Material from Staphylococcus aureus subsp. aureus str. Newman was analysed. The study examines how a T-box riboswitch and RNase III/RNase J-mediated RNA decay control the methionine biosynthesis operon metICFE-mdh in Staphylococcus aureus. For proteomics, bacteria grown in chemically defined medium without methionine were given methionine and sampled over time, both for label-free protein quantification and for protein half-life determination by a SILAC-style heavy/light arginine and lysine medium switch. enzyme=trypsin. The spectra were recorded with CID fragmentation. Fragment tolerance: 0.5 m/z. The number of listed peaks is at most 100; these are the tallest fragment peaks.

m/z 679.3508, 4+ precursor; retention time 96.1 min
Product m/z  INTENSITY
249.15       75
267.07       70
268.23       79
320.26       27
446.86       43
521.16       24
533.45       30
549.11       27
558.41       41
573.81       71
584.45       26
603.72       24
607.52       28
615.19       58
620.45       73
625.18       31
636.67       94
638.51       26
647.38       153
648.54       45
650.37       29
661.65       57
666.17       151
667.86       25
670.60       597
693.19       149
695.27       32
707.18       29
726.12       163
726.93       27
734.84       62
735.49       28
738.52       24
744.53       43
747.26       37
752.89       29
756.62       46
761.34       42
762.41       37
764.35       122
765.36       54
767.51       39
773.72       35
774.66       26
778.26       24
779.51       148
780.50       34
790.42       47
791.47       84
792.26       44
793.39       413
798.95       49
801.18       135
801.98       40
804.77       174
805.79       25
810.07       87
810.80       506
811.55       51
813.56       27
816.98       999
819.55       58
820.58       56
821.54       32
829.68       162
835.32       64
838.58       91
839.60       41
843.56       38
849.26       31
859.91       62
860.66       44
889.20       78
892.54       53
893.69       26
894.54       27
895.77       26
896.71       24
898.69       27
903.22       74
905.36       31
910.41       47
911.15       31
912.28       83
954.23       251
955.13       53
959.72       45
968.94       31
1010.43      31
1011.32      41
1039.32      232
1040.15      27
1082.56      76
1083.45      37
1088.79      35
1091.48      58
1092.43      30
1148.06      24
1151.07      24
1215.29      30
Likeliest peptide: EHASNVGISTHLETAAGFLMDK(+8)EIK(+8) (99%)
Mods: a heavy SILAC label on K22 and a heavy SILAC label on K25
Chemical formula: C105[13C]12H188N28[15N]4O39S
Calculated monoisotopic mass: 2713.3716 Da
Organism: Staphylococcus aureus
Order taken from the database: E1-H2, N5-V6, S9-E13, T14-A16, M20-D21, K22-E23, I24-K25
Fragment assignments:
268.23 → y2
533.45 → y4
636.67 → y17+++
670.60 → y12++
693.19 → y19+++
695.27 → b7
726.12 → y13-H2O++ or y20+++
764.35 → y21+++
779.51 → y6
780.50 → y6 isotope
791.47 → y14++ or b8-NH3
793.39 → y22+++
801.18 → b16-H2O++
810.07 → b16++
816.98 → y23+++
829.68 → b17-H2O++
838.58 → b17++
892.54 → y7
893.69 → y7 isotope
912.28 → b18++
954.23 → y17++
1039.32 → y19++